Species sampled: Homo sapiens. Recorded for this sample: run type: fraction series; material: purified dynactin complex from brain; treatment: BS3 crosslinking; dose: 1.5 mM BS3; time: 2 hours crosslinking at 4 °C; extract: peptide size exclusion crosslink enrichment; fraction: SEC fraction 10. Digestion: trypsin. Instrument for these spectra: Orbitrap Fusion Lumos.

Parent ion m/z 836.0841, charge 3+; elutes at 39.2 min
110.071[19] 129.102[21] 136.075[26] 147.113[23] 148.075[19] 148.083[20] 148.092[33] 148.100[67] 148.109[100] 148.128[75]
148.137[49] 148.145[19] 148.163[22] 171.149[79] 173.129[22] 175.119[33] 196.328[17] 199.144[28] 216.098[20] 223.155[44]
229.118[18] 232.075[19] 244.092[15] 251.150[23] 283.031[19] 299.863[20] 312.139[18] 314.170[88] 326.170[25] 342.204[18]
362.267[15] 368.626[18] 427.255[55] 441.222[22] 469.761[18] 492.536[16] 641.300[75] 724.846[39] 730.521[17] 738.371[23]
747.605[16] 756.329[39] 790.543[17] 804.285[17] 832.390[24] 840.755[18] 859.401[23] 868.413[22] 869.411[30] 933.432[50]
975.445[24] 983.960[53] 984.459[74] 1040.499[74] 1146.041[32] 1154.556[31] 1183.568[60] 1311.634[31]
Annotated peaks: 175.119 y1 +R; 441.222 y3 +HE; 641.300 y5 +AE; 756.329 y6 +D; 869.411 y7 +L; 1183.568 y10 +NTV; 1311.634 y11 +Q; 724.846 y12++ +H; 832.390 y14++ +SQ; 933.432 y16++ +MA; 983.960 y17++ +T; 1040.499 y18++ +L; 1154.556 y20++ +DL; 199.144 b2 +VV; 314.170 b3 +D; 427.255 b4 +L; 859.401 y15-NH3++; 975.445 y17-NH3++; 1146.041 y20-NH3++; 171.149 a2; 216.098 internal SQ; 229.118 internal DL; 342.204 internal DLL; 110.071 imm H; 984.459 y17++ isotope
Possible sequences:
  VVDLLTMASQHQNTVLDAEHER (almost certain)
PTMs: none
Monoisotopic mass: 2505.2282 Da
Mass error: +0.9 ppm
Bonds covered: 14 of 21
From protein: E3 ubiquitin-protein ligase UBR3 (UBR3, Q6ZT12)
Organism: Homo sapiens
Residues whose order the peaks leave open: M7-A8, S9-Q10, N13-V15, A18-E19, H20-E21